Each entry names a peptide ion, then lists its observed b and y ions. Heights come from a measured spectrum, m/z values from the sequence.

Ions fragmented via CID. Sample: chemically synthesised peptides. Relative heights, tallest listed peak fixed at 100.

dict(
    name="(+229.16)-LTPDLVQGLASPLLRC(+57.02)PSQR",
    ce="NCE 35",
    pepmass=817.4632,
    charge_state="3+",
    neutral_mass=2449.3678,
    peak_mz=[343.254, 402.201, 444.302, 458.743, 487.262, 563.811, 607.327, 642.846, 647.293, 656.382, 699.388, 727.898, 769.466, 791.928, 803.394, 841.462, 868.534, 898.004, 902.548, 916.478, 955.517, 982.564, 996.593, 1004.044, 1029.562, 1053.614, 1054.568, 1074.606, 1126.615, 1138.635, 1166.698, 1237.735, 1324.767],
    RelativeIntensity=[12, 1, 15, 2, 7, 5, 5, 3, 9, 34, 3, 5, 26, 8, 37, 7, 17, 100, 10, 1, 7, 6, 9, 69, 1, 10, 47, 4, 4, 13, 4, 4, 3],
    label=["b(1)", "y(6) 2+", "b(2)", "y(7) 2+", "y(4)", "y(9) 2+", "y(10) 2+", "y(11) 2+", "y(5)", "b(4)", "y(12) 2+", "y(13) 2+", "b(5)", "y(14) 2+", "y(6)", "y(15) 2+", "b(6)", "y(16) 2+", "b(15) 2+", "y(7)", "y(17) 2+", "b(16) 2+", "b(7)", "y(18) 2+", "y(8)", "b(8)", "y(19) 2+", "b(18) 2+", "y(9)", "b(19) 2+", "b(9)", "b(10)", "b(11)"]
)

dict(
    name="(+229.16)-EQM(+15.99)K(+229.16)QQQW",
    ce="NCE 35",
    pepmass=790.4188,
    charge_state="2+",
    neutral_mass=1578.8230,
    peak_mz=[359.213, 487.271, 560.315, 624.345, 688.374],
    RelativeIntensity=[17, 8, 8, 25, 100],
    label=["b(1)", "b(2)", "b(5) 2+", "b(6) 2+", "b(7) 2+"]
)

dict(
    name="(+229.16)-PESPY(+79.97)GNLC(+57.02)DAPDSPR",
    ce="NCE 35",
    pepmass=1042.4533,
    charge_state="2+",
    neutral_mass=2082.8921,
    peak_mz=[359.204, 456.266, 474.231, 515.735, 543.298, 571.283, 572.756, 642.321, 757.348, 771.308, 814.824, 879.345, 883.380, 917.378, 940.401, 1030.462, 1054.444, 1144.505, 1167.528, 1201.527, 1327.559, 1442.586, 1444.556, 1513.623, 1541.609, 1610.676, 1628.641, 1725.703, 1757.684, 1812.735, 1909.788],
    RelativeIntensity=[30, 24, 7, 6, 22, 17, 3, 100, 4, 1, 5, 1, 3, 6, 4, 3, 3, 3, 5, 3, 4, 90, 10, 15, 32, 7, 20, 25, 2, 4, 2],
    label=["y(3)", "b(2)", "y(4)", "y(9) 2+", "b(3)", "y(5)", "y(10) 2+", "y(6)", "y(7)", "y(13) 2+", "y(14) 2+", "y(15) 2+", "b(5)", "y(8)", "b(6)", "y(9)", "b(7)", "y(10)", "b(8)", "y(11)", "b(9)", "b(10)", "y(12)", "b(11)", "y(13)", "b(12)", "y(14)", "b(13)", "y(15)", "b(14)", "b(15)"]
)

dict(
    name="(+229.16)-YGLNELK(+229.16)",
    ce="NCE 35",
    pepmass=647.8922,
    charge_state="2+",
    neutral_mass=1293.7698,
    peak_mz=[376.276, 393.234, 450.255, 489.360, 563.339, 618.402, 677.382, 732.445, 806.425, 845.529, 902.551, 919.509],
    RelativeIntensity=[50, 39, 37, 74, 40, 25, 31, 62, 84, 22, 100, 40],
    label=["y(1)", "b(1)", "b(2)", "y(2)", "b(3)", "y(3)", "b(4)", "y(4)", "b(5)", "y(5)", "y(6)", "b(6)"]
)

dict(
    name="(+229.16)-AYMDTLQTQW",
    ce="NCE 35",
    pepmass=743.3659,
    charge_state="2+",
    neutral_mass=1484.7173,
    peak_mz=[301.207, 333.156, 434.203, 464.271, 562.262, 595.311, 675.346, 710.338, 776.394, 811.386, 891.421, 924.470, 1022.461, 1052.528, 1153.576, 1185.525, 1281.635],
    RelativeIntensity=[4, 11, 21, 5, 19, 14, 7, 19, 4, 28, 4, 67, 4, 100, 32, 2, 16],
    label=["b(1)", "y(2)", "y(3)", "b(2)", "y(4)", "b(3)", "y(5)", "b(4)", "y(6)", "b(5)", "y(7)", "b(6)", "y(8)", "b(7)", "b(8)", "y(9)", "b(9)"]
)

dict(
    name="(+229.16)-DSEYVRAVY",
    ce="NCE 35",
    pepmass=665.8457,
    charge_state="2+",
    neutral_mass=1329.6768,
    peak_mz=[281.150, 345.197, 432.229, 490.256, 508.288, 525.775, 561.272, 575.309, 607.356, 724.335, 770.420, 823.404, 899.462, 986.494, 1050.542],
    RelativeIntensity=[2, 22, 6, 82, 6, 42, 100, 70, 6, 44, 28, 26, 6, 43, 1],
    label=["y(2)", "b(1)", "b(2)", "b(6) 2+", "y(4)", "b(7) 2+", "b(3)", "b(8) 2+", "y(5)", "b(4)", "y(6)", "b(5)", "y(7)", "y(8)", "b(7)"]
)

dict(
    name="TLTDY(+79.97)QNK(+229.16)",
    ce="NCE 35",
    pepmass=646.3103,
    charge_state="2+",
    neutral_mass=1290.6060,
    peak_mz=[215.139, 316.187, 376.276, 431.214, 488.721, 490.319, 539.244, 595.786, 618.377, 674.243, 802.302, 861.407, 916.345, 976.434, 1077.482],
    RelativeIntensity=[3, 3, 21, 4, 3, 20, 100, 2, 19, 3, 4, 12, 6, 14, 9],
    label=["b(2)", "b(3)", "y(1)", "b(4)", "y(5) 2+", "y(2)", "y(6) 2+", "y(7) 2+", "y(3)", "b(5)", "b(6)", "y(4)", "b(7)", "y(5)", "y(6)"]
)

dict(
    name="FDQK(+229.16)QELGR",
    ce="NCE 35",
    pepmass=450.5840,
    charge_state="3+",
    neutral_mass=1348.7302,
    peak_mz=[175.119, 232.140, 263.103, 301.666, 345.224, 374.713, 391.161, 438.742, 474.267, 480.295, 503.264, 544.325, 559.806, 588.317, 602.326, 748.419],
    RelativeIntensity=[17, 20, 26, 11, 72, 100, 17, 99, 47, 67, 61, 59, 20, 13, 91, 3],
    label=["y(1)", "y(2)", "b(2)", "y(5) 2+", "y(3)", "b(4) 2+", "b(3)", "b(5) 2+", "y(4)", "y(6) 2+", "b(6) 2+", "y(7) 2+", "b(7) 2+", "b(8) 2+", "y(5)", "b(4)"]
)

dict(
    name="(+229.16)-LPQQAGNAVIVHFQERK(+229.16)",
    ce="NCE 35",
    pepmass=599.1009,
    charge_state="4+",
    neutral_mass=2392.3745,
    peak_mz=[343.254, 358.540, 376.276, 391.563, 395.243, 429.257, 440.307, 462.280, 468.777, 523.974, 532.377, 537.306, 542.981, 566.660, 568.366, 586.841, 609.346, 643.383, 652.032, 673.376, 684.383, 692.917, 696.424, 728.435, 729.425, 767.461, 785.457, 802.959, 813.968, 824.483, 849.486, 913.515, 938.526, 1009.563, 1108.631],
    RelativeIntensity=[19, 4, 4, 4, 1, 12, 2, 27, 11, 21, 9, 20, 14, 9, 21, 49, 2, 100, 1, 3, 3, 54, 14, 44, 16, 10, 28, 1, 63, 7, 23, 3, 2, 7, 2],
    label=["b(1)", "y(6) 3+", "y(1)", "y(7) 3+", "y(4) 2+", "y(8) 3+", "b(2)", "y(9) 3+", "y(5) 2+", "y(11) 3+", "y(2)", "y(6) 2+", "y(12) 3+", "y(13) 3+", "b(3)", "y(7) 2+", "y(14) 3+", "y(8) 2+", "y(15) 3+", "b(16) 3+", "y(16) 3+", "y(9) 2+", "b(4)", "y(10) 2+", "b(12) 2+", "b(5)", "y(11) 2+", "b(13) 2+", "y(12) 2+", "b(6)", "y(13) 2+", "y(14) 2+", "b(7)", "b(8)", "b(9)"]
)

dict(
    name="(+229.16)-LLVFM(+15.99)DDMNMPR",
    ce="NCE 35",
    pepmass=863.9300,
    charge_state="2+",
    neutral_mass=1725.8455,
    peak_mz=[343.254, 456.338, 555.407, 648.296, 702.475, 763.323, 964.538, 1079.564, 1172.453, 1271.522, 1384.606],
    RelativeIntensity=[25, 38, 50, 100, 25, 75, 25, 38, 25, 12, 12],
    label=["b(1)", "b(2)", "b(3)", "y(5)", "b(4)", "y(6)", "b(6)", "b(7)", "y(9)", "y(10)", "y(11)"]
)

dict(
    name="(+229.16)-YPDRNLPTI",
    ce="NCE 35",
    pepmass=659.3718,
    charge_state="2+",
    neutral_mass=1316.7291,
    peak_mz=[233.150, 330.202, 381.211, 393.234, 438.232, 443.286, 494.774, 543.301, 593.825, 605.313, 713.430, 761.414, 828.457, 875.457, 925.510, 988.541],
    RelativeIntensity=[3, 16, 10, 45, 25, 3, 22, 13, 38, 67, 63, 3, 2, 3, 100, 15],
    label=["y(2)", "y(3)", "b(4) 2+", "b(1)", "b(5) 2+", "y(4)", "b(6) 2+", "b(7) 2+", "b(8) 2+", "b(3)", "y(6)", "b(4)", "y(7)", "b(5)", "y(8)", "b(6)"]
)

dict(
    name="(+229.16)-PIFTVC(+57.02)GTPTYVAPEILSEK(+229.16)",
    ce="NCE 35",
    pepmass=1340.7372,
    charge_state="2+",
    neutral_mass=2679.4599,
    peak_mz=[376.276, 440.307, 505.318, 587.375, 592.350, 688.423, 689.395, 705.434, 739.919, 787.492, 788.445, 818.518, 947.522, 1004.544, 1044.614, 1047.553, 1105.591, 1115.651, 1121.087, 1177.629, 1202.644, 1214.719, 1303.692, 1377.783, 1466.755, 1478.830, 1565.823, 1575.883, 1636.861, 1676.931, 1733.952, 1862.956, 1893.983, 1976.040, 1993.051],
    RelativeIntensity=[3, 12, 6, 23, 20, 33, 8, 16, 1, 37, 12, 14, 33, 26, 96, 3, 96, 67, 1, 1, 1, 25, 10, 11, 15, 3, 33, 100, 33, 10, 20, 3, 25, 5, 8],
    label=["y(1)", "b(2)", "y(2)", "b(3)", "y(3)", "b(4)", "y(10) 2+", "y(4)", "y(11) 2+", "b(5)", "y(12) 2+", "y(5)", "b(6)", "b(7)", "y(7)", "y(17) 2+", "b(8)", "y(8)", "y(18) 2+", "y(19) 2+", "b(9)", "y(9)", "b(10)", "y(10)", "b(11)", "y(11)", "b(12)", "y(12)", "b(13)", "y(13)", "y(14)", "b(15)", "y(15)", "b(16)", "y(16)"]
)

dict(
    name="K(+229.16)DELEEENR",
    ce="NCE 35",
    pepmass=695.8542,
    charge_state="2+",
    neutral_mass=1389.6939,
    peak_mz=[289.162, 338.648, 395.190, 418.204, 473.292, 487.256, 547.247, 602.335, 676.290, 715.419, 789.374, 844.461, 918.416, 973.504, 1102.547, 1216.589],
    RelativeIntensity=[41, 1, 1, 20, 100, 3, 52, 31, 4, 12, 25, 56, 69, 38, 53, 19],
    label=["y(2)", "y(5) 2+", "y(6) 2+", "y(3)", "b(2)", "b(6) 2+", "y(4)", "b(3)", "y(5)", "b(4)", "y(6)", "b(5)", "y(7)", "b(6)", "b(7)", "b(8)"]
)

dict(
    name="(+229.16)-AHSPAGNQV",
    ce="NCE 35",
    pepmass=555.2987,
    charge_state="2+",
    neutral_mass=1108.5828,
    peak_mz=[246.145, 360.188, 375.708, 417.209, 432.730, 438.266, 488.246, 496.759, 525.298, 585.299, 672.331, 693.388, 750.410, 864.453],
    RelativeIntensity=[3, 1, 2, 3, 17, 10, 22, 100, 31, 14, 8, 11, 5, 11],
    label=["y(2)", "y(3)", "b(6) 2+", "y(4)", "b(7) 2+", "b(2)", "y(5)", "b(8) 2+", "b(3)", "y(6)", "y(7)", "b(5)", "b(6)", "b(7)"]
)